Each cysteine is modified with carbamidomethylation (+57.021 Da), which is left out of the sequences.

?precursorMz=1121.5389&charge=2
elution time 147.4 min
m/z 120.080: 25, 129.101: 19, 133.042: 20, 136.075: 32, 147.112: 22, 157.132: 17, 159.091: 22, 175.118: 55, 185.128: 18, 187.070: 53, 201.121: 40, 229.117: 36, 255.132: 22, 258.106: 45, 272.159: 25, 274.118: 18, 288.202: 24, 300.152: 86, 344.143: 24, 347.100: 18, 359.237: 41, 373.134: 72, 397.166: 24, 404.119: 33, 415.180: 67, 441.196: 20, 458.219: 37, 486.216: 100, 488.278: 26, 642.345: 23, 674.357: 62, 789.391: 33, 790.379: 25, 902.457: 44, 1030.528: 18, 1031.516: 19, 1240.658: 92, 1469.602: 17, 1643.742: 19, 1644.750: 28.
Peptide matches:
1. ADIDAICNEPLQLDWEALR, probability 0.99
PTMs: only the fixed ones; Formula: C97H152N26O33S; Mass error: -4.6 ppm; Matched intensity: 71%
Explained peaks:
m/z 120.080: 25 ?, 129.101: 19 ?, 133.042: 20 immonium C(cam), 136.075: 32 ?, 147.112: 22 ?, 157.132: 17 int AI-28, 159.091: 22 immonium W, 175.118: 55 y1, 185.128: 18 int AI, 187.070: 53 b2, 201.121: 40 int DI-28, 229.117: 36 int DI, 255.132: 22 ?, 258.106: 45 ?, 272.159: 25 a3, 274.118: 18 int IC, 288.202: 24 y2, 300.152: 86 b3, 344.143: 24 int DID, 347.100: 18 ?, 359.237: 41 y3, 373.134: 72 ?, 397.166: 24 b4-18, 404.119: 33 int CNE, 415.180: 67 b4, 441.196: 20 ?, 458.219: 37 a5, 486.216: 100 b5, 488.278: 26 y4, 642.345: 23 ?, 674.357: 62 y5, 789.391: 33 y6, 790.379: 25 ?, 902.457: 44 y7, 1030.528: 18 y8, 1031.516: 19 ?, 1240.658: 92 y10, 1469.602: 17 ?, 1643.742: 19 ?, 1644.750: 28 ?.

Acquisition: The proteins had been digested by trypsin. Mass spectrometer: Q Exactive. Fragmentation method: HCD.